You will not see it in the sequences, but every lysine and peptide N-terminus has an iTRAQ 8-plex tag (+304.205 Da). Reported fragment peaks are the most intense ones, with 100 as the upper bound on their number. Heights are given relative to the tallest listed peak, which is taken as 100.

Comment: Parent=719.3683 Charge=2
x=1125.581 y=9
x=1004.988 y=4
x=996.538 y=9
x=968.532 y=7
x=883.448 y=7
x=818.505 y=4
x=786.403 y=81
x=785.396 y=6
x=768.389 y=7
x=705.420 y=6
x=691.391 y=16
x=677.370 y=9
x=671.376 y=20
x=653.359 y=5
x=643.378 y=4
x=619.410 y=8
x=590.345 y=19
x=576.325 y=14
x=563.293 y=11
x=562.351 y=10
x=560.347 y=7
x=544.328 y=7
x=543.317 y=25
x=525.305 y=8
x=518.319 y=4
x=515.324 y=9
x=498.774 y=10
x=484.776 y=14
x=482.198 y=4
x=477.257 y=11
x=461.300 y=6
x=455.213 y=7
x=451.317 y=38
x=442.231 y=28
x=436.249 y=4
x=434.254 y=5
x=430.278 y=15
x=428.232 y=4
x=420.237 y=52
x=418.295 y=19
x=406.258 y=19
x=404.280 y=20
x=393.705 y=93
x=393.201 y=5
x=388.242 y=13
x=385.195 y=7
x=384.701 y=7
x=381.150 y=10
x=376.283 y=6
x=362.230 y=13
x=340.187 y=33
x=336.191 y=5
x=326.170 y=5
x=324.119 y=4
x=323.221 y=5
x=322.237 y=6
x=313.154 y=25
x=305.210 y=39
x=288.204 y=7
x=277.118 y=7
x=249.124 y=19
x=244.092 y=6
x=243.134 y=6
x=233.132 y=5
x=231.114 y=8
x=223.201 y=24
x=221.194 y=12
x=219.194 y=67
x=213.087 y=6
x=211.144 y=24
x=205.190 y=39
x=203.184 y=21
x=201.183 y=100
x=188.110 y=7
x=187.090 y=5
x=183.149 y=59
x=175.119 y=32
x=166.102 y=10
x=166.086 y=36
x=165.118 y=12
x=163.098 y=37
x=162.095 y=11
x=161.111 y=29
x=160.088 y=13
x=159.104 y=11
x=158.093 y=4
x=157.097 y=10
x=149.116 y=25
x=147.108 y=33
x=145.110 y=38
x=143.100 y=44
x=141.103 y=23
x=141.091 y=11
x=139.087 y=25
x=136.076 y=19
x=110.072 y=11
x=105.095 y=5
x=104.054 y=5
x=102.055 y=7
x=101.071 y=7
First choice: THQDPIEFF (confidence 0.99)
Mods: only the fixed ones; Molecular formula: C60[13C]7H96N15[15N]O19; Monoisotopic mass: 1436.7243 Da; Precursor mass error: -1.6 ppm; Cleavages seen: 8 of 8; Protein's organism: Acanthochromis polyacanthus
Annotation:
393.71 b4++
786.40 b4
305.21 tag ion
166.09 y1
340.19 PIE internal
442.23 b5++
543.32 b2
313.15 y2
671.38 b3
406.26 b1
110.07 Imm-H
563.29 b7++
498.77 b6++
381.15 HQD internal
1125.58 b7
515.32 a2
996.54 b6
525.31 b2-H2O
102.06 Imm-E
768.39 b4-H2O
101.07 Imm-Q
883.45 b5
384.70 b4-H2O++
385.20 b4-NH3++
455.21 DPIE internal
653.36 b3-H2O
326.17 DPI internal
643.38 a3

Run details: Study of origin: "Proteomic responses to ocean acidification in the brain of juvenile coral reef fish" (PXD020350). The biological source of the sample is Acanthochromis polyacanthus. Sample details: material: whole brain; time: juvenile, 5 weeks old; extract: protein, tryptic peptides, SCX fractionated; mixed channels: control and elevated CO2 (short-term, long-term, inter-generational) for sensitive and tolerant parental phenotypes. Proteolysis was carried out with trypsin. Recorded on Q Exactive HF.